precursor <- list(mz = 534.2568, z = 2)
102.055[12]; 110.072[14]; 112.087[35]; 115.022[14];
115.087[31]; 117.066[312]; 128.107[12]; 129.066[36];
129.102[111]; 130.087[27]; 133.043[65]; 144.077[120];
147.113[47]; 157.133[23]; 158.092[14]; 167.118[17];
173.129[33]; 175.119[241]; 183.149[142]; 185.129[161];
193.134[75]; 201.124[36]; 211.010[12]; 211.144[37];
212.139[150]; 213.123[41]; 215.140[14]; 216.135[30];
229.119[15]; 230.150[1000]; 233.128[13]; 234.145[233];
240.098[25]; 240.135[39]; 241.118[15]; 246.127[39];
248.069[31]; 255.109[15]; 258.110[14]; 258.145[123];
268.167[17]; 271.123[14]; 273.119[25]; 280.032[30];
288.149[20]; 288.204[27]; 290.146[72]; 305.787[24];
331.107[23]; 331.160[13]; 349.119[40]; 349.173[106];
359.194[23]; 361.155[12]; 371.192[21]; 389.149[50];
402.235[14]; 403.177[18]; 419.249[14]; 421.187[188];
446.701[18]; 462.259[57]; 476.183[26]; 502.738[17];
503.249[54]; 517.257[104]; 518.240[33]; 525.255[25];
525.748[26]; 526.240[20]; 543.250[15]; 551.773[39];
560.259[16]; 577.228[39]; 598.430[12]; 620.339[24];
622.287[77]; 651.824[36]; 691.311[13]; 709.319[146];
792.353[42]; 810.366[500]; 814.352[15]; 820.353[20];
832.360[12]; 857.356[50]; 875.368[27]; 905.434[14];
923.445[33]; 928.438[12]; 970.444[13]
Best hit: (cam)-SLTSC(cam)LDSK (medium)
Observed mass: 1066.499 Da
Annotated peaks:
- 230.150: a2
- 810.366: y7
- 117.066: a1
- 234.145: y2
- 709.319: y6
- 258.145: b2
- 129.102: y1-H2O
- 349.173: y3
- 622.287: y5
- 133.043: immonium C(cam)
- 462.259: y4
- 389.149: internal C(cam)LD
- 147.113: y1
- 792.353: y7-H2O
- 349.119: internal TSC(cam)
- 240.135: b2-H2O
- 201.124: internal LD-CO
- 923.445: y8
- 248.069: internal SC(cam)
- 216.135: y2-H2O
- 130.087: y1-NH3
- 476.183: internal SC(cam)LD
- 525.748: parent-NH3^2
- 525.255: parent-H2O^2
- 359.194: b3
- 331.107: internal TSC(cam)-H2O
- 229.119: internal LD
- 215.140: internal LT
- 905.434: y8-H2O
- 691.311: y6-H2O
- 331.160: y3-H2O
- 361.155: internal SC(cam)L

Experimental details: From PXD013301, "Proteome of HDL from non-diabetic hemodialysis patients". The sample is from Homo sapiens. Conditions of this sample: material: HDL from plasma; clinical group: healthy control (potential kidney donor). Cleavage enzyme: trypsin. Measurements were performed with Q Exactive as the instrument.